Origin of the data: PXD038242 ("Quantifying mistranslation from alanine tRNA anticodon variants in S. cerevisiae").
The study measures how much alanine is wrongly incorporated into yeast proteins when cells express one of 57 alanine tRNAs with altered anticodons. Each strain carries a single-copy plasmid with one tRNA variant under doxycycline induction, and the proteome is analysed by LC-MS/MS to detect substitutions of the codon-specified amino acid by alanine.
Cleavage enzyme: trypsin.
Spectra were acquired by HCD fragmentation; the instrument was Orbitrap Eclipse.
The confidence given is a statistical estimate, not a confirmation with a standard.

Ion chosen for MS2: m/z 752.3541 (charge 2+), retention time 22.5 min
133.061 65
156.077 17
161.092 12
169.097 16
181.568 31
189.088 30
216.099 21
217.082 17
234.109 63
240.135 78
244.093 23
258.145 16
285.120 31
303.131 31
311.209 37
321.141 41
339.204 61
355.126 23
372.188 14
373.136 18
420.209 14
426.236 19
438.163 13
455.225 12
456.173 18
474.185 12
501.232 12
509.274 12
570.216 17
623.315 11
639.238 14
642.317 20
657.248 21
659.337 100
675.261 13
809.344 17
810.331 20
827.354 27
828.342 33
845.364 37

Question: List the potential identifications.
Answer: EDQTNSK[+42.0106]PAAVSTN [0.99]

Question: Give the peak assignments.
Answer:
- y(1), 133.061
- y(2), 234.109
- y(3), 321.141
- y(4), 420.209
- y(7), 659.337
- b(3), 373.136
- b(4), 474.185
- b(6), 675.261
- b(7), 845.364
- y(2)-H2O, 216.099
- y(3)-H2O, 303.131
- y(7)-NH3, 642.317
- b(3)-H2O, 355.126
- b(4)-H2O, 456.173
- b(5)-H2O, 570.216
- b(6)-H2O, 657.248
- b(7)-H2O, 827.354
- b(7)-NH3, 828.342
- a(2), 217.082
- ST-CO internal, 161.092
- PA internal, 169.097
- ST internal, 189.088
- PAA internal, 240.135
- DQ internal, 244.093
- SK[+42.0106] internal, 258.145
- K[+42.0106]PA internal, 339.204
- NSK[+42.0106] internal, 372.188
- SK[+42.0106]PA internal, 426.236

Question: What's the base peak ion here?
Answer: At m/z 659.337: y(7), corresponding to the last 7 residues (PAAVSTN), charge 1+.